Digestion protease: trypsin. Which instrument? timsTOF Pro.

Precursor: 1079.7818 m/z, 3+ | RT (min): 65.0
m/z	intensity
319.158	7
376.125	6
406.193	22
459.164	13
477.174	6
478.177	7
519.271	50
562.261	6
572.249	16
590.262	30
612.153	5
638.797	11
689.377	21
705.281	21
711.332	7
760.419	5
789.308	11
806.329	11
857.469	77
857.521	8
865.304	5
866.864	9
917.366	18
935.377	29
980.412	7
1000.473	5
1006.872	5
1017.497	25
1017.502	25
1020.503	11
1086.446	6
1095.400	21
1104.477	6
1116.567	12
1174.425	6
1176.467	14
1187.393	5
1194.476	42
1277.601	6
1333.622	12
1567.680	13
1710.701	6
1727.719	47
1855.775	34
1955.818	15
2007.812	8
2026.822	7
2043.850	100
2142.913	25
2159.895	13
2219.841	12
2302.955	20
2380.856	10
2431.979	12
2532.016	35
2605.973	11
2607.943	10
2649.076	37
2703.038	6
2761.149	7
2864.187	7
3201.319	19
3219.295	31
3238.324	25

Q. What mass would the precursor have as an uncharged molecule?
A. 3236.324 Da, the result of (m/z minus 1.00728) times 3.

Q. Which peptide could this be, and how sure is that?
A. SC[Carbamidomethyl]QTLDTEC[Carbamidomethyl]VSTQC[Carbamidomethyl]M[Oxidation]SGC[Carbamidomethyl]VC[Carbamidomethyl]PAGLLSDGK
Reliability: very strong
Lower-ranked matches: none in contention

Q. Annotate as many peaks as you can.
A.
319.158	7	y3
376.125	6	b3
406.193	22	y4
459.164	13	b4-H2O
477.174	6	b4
478.177	7	none
519.271	50	y5
562.261	6	a5
572.249	16	b5-H2O
590.262	30	b5
612.153	5	none
638.797	11	y12++
689.377	21	y7
705.281	21	b6
711.332	7	none
760.419	5	y8
789.308	11	b7-NH3
806.329	11	b7
857.469	77	y9
857.521	8	none
865.304	5	none
866.864	9	none
917.366	18	b8-H2O
935.377	29	b8
980.412	7	none
1000.473	5	y10-NH3
1006.872	5	none
1017.497	25	none
1017.502	25	y10
1020.503	11	none
1086.446	6	none
1095.400	21	b9
1104.477	6	none
1116.567	12	y11
1174.425	6	none
1176.467	14	b10-H2O
1187.393	5	none
1194.476	42	b10
1277.601	6	none
1333.622	12	y13
1567.680	13	y15
1710.701	6	y16-NH3
1727.719	47	y16
1855.775	34	y17
1955.818	15	none
2007.812	8	none
2026.822	7	y19-NH3
2043.850	100	y19
2142.913	25	y20
2159.895	13	none
2219.841	12	none
2302.955	20	y21
2380.856	10	b20
2431.979	12	y22
2532.016	35	none
2605.973	11	b23
2607.943	10	none
2649.076	37	none
2703.038	6	none
2761.149	7	y25
2864.187	7	none
3201.319	19	none
3219.295	31	none
3238.324	25	none

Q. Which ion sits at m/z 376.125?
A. m/z 376.125 = b3; the first 3 residues (SCQ), charge 1+.